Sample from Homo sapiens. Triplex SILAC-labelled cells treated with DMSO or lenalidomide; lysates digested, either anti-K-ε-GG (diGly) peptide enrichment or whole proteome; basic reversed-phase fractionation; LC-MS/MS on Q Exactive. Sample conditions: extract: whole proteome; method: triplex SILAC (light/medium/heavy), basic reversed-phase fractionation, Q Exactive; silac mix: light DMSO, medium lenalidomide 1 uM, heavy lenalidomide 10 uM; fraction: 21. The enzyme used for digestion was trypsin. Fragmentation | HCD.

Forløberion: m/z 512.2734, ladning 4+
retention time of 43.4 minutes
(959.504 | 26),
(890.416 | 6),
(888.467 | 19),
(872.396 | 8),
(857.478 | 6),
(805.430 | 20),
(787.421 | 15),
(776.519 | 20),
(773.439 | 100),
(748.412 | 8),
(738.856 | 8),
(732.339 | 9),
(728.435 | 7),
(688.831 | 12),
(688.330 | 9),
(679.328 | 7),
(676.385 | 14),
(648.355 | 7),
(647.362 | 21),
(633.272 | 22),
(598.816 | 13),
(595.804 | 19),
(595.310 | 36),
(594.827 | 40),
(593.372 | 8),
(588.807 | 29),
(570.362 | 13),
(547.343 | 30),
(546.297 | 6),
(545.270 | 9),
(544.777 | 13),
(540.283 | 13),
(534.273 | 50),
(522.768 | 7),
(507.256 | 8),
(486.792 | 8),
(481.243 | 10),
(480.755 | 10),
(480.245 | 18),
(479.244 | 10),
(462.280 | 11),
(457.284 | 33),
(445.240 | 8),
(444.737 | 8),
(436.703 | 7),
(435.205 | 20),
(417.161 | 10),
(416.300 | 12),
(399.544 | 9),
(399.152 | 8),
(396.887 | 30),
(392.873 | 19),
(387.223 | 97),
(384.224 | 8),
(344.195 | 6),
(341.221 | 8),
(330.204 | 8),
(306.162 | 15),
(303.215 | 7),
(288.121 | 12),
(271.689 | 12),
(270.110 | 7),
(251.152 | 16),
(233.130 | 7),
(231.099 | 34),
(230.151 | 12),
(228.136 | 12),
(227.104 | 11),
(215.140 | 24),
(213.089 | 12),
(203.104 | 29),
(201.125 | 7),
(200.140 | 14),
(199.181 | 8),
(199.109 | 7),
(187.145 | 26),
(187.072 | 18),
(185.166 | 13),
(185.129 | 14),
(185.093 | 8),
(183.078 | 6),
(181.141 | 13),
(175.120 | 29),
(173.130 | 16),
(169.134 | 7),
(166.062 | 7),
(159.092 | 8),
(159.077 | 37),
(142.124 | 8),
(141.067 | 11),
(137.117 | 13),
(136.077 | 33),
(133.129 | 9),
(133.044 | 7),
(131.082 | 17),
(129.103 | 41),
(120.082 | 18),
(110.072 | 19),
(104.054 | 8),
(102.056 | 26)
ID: TKNLLTGETEADPEMIKR - high
PTMs: none
Precursor error: +8.9 ppm
Share of listed intensity explained: 33%
Bond coverage: 16 of 17
Source protein: Putative lipid scramblase CLPTM1 (CLPTM1, O96005)
Protein's organism: Homo sapiens
Annotation:
* 102.056 = Imm-E
* 104.054 = Imm-M
* 175.120 = y1
* 200.140 = y3-17^2
* 230.151 = b2
* 270.110 = internal-TGE-18
* 288.121 = internal-TGE
* 303.215 = y2
* 341.221 = internal-NLL
* 344.195 = b3
* 387.223 = y6^2
* 416.300 = y3
* 444.737 = y7^2
* 445.240 = y7^2+i
* 457.284 = b4
* 544.777 = y9^2
* 547.343 = y4
* 570.362 = b5
* 676.385 = y5
* 679.328 = y12-18^2
* 688.330 = y12^2
* 688.831 = y12^2+i
* 728.435 = b7
* 738.856 = y13^2
* 773.439 = y6
* 857.478 = b8
* 888.467 = y7
* 959.504 = y8
Probably co-isolated: SC(+57.02)KDAAVGTLVEMR, 3+, precursor 512.93. Ions: y2 306.162, y3 435.205, y4 534.273, b6 633.272, y5 647.362, b7 732.339, y6 748.412, y7 805.430